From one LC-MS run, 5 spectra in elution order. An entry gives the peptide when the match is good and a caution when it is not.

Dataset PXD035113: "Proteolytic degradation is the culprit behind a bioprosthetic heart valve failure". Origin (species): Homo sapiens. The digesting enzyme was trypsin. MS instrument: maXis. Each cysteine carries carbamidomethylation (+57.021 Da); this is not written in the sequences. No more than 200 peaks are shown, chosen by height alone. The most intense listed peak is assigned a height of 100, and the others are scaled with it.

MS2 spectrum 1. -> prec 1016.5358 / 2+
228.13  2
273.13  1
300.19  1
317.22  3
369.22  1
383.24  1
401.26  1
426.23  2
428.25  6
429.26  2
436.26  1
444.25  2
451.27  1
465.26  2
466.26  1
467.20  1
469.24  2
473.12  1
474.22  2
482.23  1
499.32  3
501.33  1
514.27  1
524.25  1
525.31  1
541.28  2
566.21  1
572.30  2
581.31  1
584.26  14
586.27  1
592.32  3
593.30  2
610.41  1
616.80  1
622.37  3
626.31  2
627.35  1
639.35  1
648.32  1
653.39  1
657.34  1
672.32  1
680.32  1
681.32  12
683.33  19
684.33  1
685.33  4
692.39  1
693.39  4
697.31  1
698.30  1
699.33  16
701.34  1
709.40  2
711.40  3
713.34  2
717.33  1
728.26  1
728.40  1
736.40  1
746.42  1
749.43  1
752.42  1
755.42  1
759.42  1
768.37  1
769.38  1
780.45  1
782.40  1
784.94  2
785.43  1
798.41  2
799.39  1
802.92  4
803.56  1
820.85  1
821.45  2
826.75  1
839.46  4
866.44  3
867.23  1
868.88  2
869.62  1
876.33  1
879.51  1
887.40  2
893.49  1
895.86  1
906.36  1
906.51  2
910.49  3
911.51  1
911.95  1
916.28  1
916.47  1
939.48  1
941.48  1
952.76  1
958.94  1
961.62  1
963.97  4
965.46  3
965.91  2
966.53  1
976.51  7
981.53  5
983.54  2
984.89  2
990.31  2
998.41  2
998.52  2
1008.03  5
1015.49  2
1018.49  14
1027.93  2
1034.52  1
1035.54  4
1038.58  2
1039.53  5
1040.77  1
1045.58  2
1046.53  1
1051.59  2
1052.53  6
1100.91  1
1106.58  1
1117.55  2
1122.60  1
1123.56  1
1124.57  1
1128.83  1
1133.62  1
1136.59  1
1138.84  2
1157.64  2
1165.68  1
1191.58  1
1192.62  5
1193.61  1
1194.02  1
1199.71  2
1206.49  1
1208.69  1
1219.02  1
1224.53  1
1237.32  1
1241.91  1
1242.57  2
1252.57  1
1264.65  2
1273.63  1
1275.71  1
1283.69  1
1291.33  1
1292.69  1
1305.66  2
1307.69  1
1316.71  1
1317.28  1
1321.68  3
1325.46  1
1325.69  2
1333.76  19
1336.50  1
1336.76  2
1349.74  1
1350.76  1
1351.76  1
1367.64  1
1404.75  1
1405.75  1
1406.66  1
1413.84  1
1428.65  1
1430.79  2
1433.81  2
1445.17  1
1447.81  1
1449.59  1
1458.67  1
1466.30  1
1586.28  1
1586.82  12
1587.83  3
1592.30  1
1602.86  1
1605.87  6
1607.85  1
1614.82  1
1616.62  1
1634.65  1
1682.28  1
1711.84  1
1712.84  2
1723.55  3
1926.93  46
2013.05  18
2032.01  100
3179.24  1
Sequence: TVVQPSVGAAAGPVVPPCP[Oxidation]GR
P(correct): 65%
Alternatives: none
Neutral mass: 2031.057 Da
Annotated peaks: 300.19 -> b3; 428.25 -> b4; 429.26 -> b4 isotope; 525.31 -> b5; 693.39 -> b7-H2O; 699.33 -> y6; 711.40 -> b7; 802.92 -> y17²⁺; 821.45 -> b9-H2O; 839.46 -> b9; 893.49 -> b10-NH3; 910.49 -> b10; 916.47 -> y19²⁺; 981.53 -> b11; 1008.03 -> precursor-NH3²⁺; 1034.52 -> y10-NH3; 1193.61 -> y12; 1264.65 -> y13; 1316.71 -> b15-NH3; 1321.68 -> y14; 1333.76 -> b15; 1430.79 -> b16; 1586.82 -> y17-H2O; 1587.83 -> y17-H2O isotope

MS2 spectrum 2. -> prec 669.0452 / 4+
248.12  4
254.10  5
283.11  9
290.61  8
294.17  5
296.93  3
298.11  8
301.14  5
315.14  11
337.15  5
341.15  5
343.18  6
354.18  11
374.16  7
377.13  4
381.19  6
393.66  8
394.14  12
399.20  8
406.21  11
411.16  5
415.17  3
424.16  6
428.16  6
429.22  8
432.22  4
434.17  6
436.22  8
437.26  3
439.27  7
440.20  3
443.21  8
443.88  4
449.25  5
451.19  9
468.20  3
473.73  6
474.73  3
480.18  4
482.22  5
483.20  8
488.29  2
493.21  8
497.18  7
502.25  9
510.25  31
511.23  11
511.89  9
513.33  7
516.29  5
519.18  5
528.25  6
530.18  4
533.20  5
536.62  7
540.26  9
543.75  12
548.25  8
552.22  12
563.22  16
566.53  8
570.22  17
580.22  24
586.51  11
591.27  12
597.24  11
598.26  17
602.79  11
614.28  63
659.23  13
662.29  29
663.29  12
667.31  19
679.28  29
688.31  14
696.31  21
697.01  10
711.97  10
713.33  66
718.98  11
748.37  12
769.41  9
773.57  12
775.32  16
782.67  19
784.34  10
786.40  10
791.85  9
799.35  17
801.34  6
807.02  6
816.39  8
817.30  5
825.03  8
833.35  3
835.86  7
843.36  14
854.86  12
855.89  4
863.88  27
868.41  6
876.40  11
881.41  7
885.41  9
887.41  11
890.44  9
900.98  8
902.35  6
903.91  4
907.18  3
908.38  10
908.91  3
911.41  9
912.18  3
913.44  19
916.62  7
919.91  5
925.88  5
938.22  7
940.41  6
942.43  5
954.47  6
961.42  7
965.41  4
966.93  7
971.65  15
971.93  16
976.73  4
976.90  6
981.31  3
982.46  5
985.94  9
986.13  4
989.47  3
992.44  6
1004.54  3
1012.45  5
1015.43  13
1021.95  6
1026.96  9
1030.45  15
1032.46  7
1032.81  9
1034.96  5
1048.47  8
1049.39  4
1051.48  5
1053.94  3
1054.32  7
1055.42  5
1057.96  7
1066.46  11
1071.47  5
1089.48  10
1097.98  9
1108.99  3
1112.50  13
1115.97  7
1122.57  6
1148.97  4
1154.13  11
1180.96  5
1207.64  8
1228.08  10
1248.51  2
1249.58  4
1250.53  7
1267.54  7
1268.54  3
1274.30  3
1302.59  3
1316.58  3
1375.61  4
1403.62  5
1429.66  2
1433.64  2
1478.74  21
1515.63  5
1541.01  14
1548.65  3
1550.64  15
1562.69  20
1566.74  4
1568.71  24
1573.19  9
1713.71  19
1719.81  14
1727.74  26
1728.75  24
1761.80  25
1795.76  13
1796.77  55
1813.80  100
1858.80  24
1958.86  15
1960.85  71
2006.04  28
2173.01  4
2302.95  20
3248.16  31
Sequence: WQQGNVFSCSVMHEALHNHYTQ
P(correct): 90%
Alternatives: none
Modified residues: only the fixed ones
Formula: C116H165N35O35S2
Intensity explained: 30%
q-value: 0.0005
Neutral mass: 2672.152 Da
Termini: one end was not made by the enzyme
Stretches of unproven order: W1-Q2, G4-N5, S10-M12, E14-L16, H19-Y20, T21-Q22
Annotated peaks: 248.12 -> y2; 298.11 -> b2-NH3; 315.14 -> b2; 399.20 -> int. QGNV; 415.17 -> int. NHY; 434.17 -> int. SCSV; 443.21 -> b3; 482.22 -> b4-H2O; 483.20 -> b4-NH3; 548.25 -> y4; 597.24 -> b5-NH3; 614.28 -> b5; 662.29 -> y5; 696.31 -> b6-NH3; 713.33 -> b6; 799.35 -> y6; 843.36 -> b7-NH3; 854.86 -> y14-H2O²⁺; 863.88 -> y14²⁺; 971.93 -> y16-H2O²⁺; 1021.95 -> y17-NH3²⁺; 1030.45 -> y17²⁺; 1089.48 -> b9-H2O; 1112.50 -> y9; 1115.97 -> y19²⁺; 1249.58 -> y10; 1566.74 -> y13; 1795.76 -> y15-H2O; 1796.77 -> y15-NH3; 1813.80 -> y15; 1960.85 -> y16

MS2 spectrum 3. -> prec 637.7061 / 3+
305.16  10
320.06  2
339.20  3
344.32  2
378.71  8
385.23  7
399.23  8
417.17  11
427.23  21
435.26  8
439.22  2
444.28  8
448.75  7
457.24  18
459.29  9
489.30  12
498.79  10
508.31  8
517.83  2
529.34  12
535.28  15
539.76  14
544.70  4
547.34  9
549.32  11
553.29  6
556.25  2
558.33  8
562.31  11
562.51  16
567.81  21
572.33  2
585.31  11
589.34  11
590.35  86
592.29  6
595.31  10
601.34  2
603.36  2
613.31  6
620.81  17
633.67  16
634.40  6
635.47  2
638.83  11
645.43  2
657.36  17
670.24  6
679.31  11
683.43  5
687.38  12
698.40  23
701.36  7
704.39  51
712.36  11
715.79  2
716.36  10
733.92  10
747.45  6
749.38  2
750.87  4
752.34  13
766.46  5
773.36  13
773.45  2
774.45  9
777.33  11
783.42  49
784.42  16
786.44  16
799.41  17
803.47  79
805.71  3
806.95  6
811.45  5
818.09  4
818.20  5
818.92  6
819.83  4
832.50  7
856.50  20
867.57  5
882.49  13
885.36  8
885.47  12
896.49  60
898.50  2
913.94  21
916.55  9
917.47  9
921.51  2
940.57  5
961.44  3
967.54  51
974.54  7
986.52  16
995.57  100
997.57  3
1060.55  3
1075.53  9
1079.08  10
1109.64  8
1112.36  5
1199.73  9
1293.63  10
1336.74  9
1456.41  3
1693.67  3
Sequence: not identified
Neutral mass: 1910.096 Da

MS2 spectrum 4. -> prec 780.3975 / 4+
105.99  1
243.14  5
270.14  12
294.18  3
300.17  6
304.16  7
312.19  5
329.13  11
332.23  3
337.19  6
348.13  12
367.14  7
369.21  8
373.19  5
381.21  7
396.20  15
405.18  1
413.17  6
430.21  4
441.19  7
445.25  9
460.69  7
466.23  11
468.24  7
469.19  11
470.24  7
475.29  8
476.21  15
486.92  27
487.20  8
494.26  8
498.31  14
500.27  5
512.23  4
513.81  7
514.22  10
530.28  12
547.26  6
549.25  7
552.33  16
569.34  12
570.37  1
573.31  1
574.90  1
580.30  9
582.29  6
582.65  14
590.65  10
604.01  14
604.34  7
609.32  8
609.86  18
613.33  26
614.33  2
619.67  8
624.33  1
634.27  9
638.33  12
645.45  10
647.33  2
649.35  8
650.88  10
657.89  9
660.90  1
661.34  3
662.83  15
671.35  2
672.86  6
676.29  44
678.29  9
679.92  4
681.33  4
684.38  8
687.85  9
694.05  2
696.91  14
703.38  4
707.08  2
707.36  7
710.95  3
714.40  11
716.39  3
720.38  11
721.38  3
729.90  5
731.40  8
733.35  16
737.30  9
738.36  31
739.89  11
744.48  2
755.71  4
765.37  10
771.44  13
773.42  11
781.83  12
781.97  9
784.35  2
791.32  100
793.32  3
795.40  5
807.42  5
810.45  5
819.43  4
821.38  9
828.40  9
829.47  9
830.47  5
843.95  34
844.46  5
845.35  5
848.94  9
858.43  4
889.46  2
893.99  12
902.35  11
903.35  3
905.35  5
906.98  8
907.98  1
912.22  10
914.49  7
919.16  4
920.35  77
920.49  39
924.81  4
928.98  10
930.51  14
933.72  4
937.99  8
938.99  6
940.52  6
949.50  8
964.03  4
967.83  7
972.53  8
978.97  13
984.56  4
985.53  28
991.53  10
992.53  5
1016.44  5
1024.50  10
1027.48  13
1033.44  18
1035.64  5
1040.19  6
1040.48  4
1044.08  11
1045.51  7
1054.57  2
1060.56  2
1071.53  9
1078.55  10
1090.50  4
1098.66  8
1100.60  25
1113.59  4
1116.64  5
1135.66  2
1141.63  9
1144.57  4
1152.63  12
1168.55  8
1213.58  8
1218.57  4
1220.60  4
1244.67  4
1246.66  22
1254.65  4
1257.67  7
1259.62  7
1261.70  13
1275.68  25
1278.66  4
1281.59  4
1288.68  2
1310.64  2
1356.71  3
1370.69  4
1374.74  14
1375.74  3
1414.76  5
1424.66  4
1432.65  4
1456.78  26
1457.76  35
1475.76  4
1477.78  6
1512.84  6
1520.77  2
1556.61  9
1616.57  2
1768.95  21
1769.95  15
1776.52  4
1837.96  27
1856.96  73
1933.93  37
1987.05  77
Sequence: SILQMSLDHHIVTPLTSLVIEN[Deamidated]EAGDER
P(correct): 90%
Alternatives: none
Modified residues: deamidation on N22
Formula: C134H220N36O47S
Intensity explained: 32%
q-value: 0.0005
Protein match: Inter-alpha-trypsin inhibitor heavy chain H2 (ITIH2, P19823)
Neutral mass: 3117.561 Da
Stretches of unproven order: S1-M5, S6-L7, D8-I11, P14-T16, S17-L18, E23-A24, G25-D26, E27-R28
Annotated peaks: 294.18 -> int. TPL-H2O; 304.16 -> y2; 312.19 -> int. TPL; 373.19 -> int. LQM; 460.69 -> y8²⁺; 476.21 -> y4; 487.20 -> int. IEN[Deamidated]E; 573.31 -> b5; 638.33 -> b11²⁺; 676.29 -> y6; 687.85 -> b12²⁺; 765.37 -> y14-NH3²⁺; 773.42 -> b7; 791.32 -> y7; 893.99 -> b16²⁺; 902.35 -> y8-H2O; 903.35 -> y8-H2O isotope; 920.35 -> y8; 928.98 -> b17-NH3²⁺; 985.53 -> b18-NH3²⁺; 1033.44 -> y9; 1040.19 -> precursor³⁺; 1144.57 -> b10-H2O; 1356.71 -> b12-H2O; 1374.74 -> b12; 1375.74 -> b12 isotope; 1457.76 -> b13-H2O; 1475.76 -> b13; 1768.95 -> b16-H2O; 1769.95 -> b16-H2O isotope; 1856.96 -> b17-NH3; 1987.05 -> b18

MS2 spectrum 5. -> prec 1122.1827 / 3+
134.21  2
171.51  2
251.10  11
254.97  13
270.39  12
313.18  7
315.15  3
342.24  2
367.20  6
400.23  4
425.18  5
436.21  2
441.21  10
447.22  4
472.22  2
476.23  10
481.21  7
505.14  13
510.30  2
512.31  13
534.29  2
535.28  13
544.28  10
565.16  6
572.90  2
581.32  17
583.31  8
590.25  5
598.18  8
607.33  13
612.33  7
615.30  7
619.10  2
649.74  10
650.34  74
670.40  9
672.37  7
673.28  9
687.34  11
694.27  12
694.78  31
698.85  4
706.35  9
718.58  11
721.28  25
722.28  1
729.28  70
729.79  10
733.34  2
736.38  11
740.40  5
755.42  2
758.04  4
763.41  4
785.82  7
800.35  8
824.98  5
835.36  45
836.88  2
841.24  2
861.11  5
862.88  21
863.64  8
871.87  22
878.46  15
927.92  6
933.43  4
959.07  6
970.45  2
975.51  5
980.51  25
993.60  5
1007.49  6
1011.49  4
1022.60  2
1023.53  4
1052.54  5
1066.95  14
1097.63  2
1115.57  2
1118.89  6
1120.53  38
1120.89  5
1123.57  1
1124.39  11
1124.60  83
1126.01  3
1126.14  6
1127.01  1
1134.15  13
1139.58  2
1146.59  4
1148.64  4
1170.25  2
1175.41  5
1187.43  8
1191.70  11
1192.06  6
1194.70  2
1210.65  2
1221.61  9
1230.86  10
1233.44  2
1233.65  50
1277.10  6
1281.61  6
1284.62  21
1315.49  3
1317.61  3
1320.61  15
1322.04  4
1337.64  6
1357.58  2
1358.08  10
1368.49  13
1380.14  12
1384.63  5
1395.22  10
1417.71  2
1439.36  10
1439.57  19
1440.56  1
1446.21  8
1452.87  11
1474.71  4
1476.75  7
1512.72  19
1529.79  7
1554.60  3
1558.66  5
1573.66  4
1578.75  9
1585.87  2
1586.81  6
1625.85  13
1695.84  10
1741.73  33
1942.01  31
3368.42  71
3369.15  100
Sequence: QPNCDDPETEEAALVAIDYINQN[Deamidated]LPWGYK
P(correct): 80%
Alternatives: QPNCDDPETEEAALVAIDYIN[Deamidated]QNLPWGYK [5%]
Protein match: Alpha-2-HS-glycoprotein (AHSG, P02765)
Neutral mass: 3363.526 Da
Annotated peaks (best match): 367.20 -> y3; 598.18 -> b5-NH3; 650.34 -> y5; 698.85 -> y11²⁺; 763.41 -> y6; 878.46 -> y7; 1120.53 -> y9; 1233.65 -> y10; 1315.49 -> b11; 1368.49 -> b12-H2O; 1695.84 -> y14